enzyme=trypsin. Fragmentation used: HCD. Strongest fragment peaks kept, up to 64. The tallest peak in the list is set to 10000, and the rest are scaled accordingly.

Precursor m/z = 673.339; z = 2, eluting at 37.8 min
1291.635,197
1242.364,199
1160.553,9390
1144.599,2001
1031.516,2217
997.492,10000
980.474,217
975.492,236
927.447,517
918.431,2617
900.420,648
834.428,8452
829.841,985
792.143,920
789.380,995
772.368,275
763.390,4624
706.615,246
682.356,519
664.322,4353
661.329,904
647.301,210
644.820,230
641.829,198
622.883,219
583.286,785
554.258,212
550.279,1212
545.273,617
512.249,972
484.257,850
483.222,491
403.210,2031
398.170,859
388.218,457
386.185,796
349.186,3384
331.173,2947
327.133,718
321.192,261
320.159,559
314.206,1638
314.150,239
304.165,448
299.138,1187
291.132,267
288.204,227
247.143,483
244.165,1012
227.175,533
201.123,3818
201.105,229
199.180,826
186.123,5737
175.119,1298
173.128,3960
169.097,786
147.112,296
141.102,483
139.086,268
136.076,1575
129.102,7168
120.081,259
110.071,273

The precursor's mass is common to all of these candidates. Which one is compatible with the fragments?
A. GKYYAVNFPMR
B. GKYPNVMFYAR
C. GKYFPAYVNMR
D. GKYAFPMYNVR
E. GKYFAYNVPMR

Choice A, GKYYAVNFPMR.

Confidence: 99%
Explained peaks: y1+ = 175.119 | y3+ = 403.210 | y4+ = 550.279 | y5+ = 664.322 | y6+ = 763.390 | y7+ = 834.428 | y8+ = 997.492 | y9+ = 1160.553 | b2+ = 186.123 | b3+ = 349.186 | b4+ = 512.249 | b5+ = 583.286 | b6+ = 682.356 | y3-NH3+ = 386.185 | y5-NH3+ = 647.301 | b2-NH3+ = 169.097 | b3-H2O+ = 331.173 | a3+ = 321.192 | a4+ = 484.257 | internal YY-CO = 299.138 | internal YY = 327.133 | internal YYA = 398.170 | F immonium = 120.081 | Y immonium = 136.076